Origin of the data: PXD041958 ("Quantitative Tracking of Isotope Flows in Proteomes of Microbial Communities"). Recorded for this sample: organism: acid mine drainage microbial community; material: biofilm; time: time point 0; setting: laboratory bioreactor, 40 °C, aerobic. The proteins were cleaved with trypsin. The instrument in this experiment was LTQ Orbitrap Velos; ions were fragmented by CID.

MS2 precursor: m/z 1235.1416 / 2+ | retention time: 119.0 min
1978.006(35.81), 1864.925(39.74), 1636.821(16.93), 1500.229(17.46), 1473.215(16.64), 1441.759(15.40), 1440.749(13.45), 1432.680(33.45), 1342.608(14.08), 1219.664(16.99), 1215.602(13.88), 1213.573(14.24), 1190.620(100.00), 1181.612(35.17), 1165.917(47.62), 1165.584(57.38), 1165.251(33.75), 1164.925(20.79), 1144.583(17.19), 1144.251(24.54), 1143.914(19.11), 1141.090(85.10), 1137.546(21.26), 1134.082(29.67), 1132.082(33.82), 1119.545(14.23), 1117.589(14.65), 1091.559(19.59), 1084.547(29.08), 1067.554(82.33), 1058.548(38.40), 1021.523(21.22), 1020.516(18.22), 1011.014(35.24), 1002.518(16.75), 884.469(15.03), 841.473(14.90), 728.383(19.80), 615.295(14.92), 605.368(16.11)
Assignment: ITMDGTEYLILKEEDILGVFVA, 90%
Modifications: none | Chemical formula: C113H181N23O36S | Precursor error: -3.0 ppm | Intensity explained: 49% | Bonds covered: 9 of 21 | Neutral mass: 2468.269 Da
Ion assignments: 605.368 (y6), 1058.548 (b19-H2O++), 1067.554 (b19++), 1091.559 (y10), 1119.545 (b10-H2O), 1132.082 (b20-H2O++), 1137.546 (b10), 1141.090 (b20++), 1181.612 (b21-H2O++), 1190.620 (b21++), 1219.664 (y11), 1636.821 (b14), 1864.925 (b16), 1978.006 (b17)